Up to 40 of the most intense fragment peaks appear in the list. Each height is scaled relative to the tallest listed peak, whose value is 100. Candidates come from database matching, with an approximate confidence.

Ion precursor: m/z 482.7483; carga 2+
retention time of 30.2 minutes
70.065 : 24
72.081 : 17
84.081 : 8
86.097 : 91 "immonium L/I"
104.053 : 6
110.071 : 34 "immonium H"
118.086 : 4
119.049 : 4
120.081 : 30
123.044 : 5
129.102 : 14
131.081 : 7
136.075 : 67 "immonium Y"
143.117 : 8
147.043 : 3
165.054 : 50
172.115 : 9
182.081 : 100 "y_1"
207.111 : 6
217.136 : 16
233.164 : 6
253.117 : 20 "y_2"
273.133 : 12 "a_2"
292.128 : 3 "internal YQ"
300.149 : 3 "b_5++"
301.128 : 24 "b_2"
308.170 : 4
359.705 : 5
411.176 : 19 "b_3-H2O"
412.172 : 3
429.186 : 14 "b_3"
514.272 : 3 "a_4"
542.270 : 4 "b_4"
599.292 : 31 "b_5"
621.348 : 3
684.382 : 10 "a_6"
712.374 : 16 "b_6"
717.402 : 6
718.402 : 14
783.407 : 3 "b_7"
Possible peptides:
- HYQLGLAY: 0.99
Calculated monoisotopic mass: 963.4814 Da
Precursor mass error: +0.7 ppm
Explained intensity: 64%
Cleavages seen: 6 of 7
Organism: Homo sapiens
Neutral mass: 963.482 Da

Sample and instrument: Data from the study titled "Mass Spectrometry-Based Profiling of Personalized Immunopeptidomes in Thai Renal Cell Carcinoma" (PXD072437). The sample is from Homo sapiens. Conditions of this sample: material: kidney tumour tissue; clinical group: renal cell carcinoma; extract: HLA class I immunopeptides (W6/32 immunoprecipitation); fraction: 3. Digestion enzyme: none used. Run on Q Exactive HF.